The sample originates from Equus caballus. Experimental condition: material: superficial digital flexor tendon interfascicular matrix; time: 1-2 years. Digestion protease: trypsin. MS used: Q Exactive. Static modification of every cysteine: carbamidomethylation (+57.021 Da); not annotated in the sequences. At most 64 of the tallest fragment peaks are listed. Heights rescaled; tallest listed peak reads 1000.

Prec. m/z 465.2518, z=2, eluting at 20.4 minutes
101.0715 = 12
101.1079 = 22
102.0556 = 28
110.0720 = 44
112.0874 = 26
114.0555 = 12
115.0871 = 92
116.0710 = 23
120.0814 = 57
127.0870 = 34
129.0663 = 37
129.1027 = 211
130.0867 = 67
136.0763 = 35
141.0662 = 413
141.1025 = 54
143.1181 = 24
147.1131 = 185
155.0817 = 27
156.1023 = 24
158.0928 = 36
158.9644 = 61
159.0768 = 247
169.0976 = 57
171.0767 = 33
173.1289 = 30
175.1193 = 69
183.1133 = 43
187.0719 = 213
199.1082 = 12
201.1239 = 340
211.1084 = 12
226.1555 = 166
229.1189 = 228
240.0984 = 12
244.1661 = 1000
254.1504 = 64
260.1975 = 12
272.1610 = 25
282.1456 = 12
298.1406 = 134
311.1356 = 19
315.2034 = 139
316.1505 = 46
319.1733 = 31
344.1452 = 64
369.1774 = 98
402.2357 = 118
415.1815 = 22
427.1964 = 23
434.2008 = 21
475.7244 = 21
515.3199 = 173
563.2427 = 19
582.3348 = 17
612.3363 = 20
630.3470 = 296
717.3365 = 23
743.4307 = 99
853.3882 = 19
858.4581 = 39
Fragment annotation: {"y2": 244.1661, "internal-LS": 201.1239, "y6": 630.3470, "a2": 159.0768, "internal-DI": 229.1189, "b2": 187.0719, "y1-H2O": 129.1027, "y1": 147.1131, "y5": 515.3199, "y2-H2O": 226.1555, "y3": 315.2034, "internal-DLS-H2O": 298.1406, "y4": 402.2357, "y7": 743.4307, "y1-NH3": 130.0867, "internal-DID": 344.1452, "internal-AP": 169.0976, "internal-AP-CO": 141.1025, "internal-DLS": 316.1505, "internal-LS-H2O": 183.1133, "y8": 858.4581, "internal-LS-CO": 173.1289, "a3": 272.1610, "imm(K)": 101.1079, "b4": 415.1815, "y6-H2O": 612.3363, "b3-H2O": 282.1456}
Suggested sequence: ADIDLSAPK, very strong, 98%
Modified residues: none; Elemental formula: C40H68N10O15; Monoisotopic mass: 928.4866 Da; Mass error: +2.7 ppm; Bonds covered: 8 of 8; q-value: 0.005; Organism: Equus caballus